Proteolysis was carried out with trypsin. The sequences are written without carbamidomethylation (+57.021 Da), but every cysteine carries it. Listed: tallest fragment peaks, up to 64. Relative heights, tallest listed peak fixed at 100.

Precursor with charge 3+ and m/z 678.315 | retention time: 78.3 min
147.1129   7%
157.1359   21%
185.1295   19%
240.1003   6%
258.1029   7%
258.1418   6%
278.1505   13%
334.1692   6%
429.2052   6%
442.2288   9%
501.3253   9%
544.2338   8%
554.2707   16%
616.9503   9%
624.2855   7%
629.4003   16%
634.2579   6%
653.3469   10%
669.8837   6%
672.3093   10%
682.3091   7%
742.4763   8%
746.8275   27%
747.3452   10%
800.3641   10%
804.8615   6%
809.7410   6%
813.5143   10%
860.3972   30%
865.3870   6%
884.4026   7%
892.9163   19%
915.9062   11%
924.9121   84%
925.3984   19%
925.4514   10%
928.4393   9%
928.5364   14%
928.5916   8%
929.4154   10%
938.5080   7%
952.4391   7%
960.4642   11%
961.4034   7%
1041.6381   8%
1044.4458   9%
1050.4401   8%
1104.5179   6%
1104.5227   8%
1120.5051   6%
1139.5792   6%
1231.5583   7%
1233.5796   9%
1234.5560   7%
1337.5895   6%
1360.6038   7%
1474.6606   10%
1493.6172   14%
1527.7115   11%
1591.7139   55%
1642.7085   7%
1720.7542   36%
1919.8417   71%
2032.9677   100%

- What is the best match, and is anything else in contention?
  - LAEQVERYDEM[+15.9949]VEFMK (99%)

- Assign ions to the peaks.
  y1 = 147.1129, a2 = 157.1359, b2 = 185.1295, y2 = 278.1505, b4 = 442.2288, y4 = 554.2707, p-18^3 = 672.3093, y10^2 = 682.3091, y11^2 = 746.8275, y6 = 800.3641, b13^2 = 804.8615, y13^2 = 860.3972, y14-64^2 = 892.9163, y14-18^2 = 915.9062, y14^2 = 924.9121, y7 = 929.4154, y8 = 1044.4458, b9 = 1104.5227, b10 = 1233.5796, y11-18 = 1474.6606, y12-64 = 1527.7115, y12 = 1591.7139, y15 = 1919.8417